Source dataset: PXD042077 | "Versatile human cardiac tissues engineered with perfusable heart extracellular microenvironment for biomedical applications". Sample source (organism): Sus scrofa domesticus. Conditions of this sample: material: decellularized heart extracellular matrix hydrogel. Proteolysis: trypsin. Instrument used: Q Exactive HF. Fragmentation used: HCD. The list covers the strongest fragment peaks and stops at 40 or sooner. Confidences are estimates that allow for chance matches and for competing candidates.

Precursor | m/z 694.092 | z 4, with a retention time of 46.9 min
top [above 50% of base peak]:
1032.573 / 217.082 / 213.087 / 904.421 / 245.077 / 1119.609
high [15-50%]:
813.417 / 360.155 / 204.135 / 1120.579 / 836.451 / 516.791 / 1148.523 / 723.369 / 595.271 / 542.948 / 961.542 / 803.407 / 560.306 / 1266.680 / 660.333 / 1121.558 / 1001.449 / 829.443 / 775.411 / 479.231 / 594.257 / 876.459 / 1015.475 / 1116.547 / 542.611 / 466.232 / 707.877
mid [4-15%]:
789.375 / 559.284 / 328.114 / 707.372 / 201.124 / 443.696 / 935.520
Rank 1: DETSLSRDPFPDFFSPVLKEFDGK (99%)
Modified residues: none
Monoisotopic mass: 2772.3283 Da
Matched intensity: 76%
Cleavages seen: 14 of 23
Precursor neutral mass: 2772.339 Da
Stretches of unproven order: D1-E2, T3-R7, D8-P9, P11-D12, F21-D22, G23-K24
Annotation: 204.135 is y2; 466.232 is y4; 595.271 is y5; 723.369 is y6; 836.451 is y7; 935.520 is y8; 1032.573 is y9; 516.791 is y9(2+); 1119.609 is y10; 560.306 is y10(2+); 1266.680 is y11; 707.372 is y12(2+); 813.417 is y14(2+); 542.611 is y14(3+); 245.077 is b2; 789.375 is b7; 1001.449 is b9; 1148.523 is b10; 328.114 is b3-H2O; 443.696 is b8-H2O(2+); 217.082 is a2; 201.124 is SL internal; 213.087 is DP internal; 360.155 is DPF internal; 479.231 is FFSP internal; 594.257 is PDFFS internal; 542.948 is y14(3+) iso1; 707.877 is y12(2+) iso1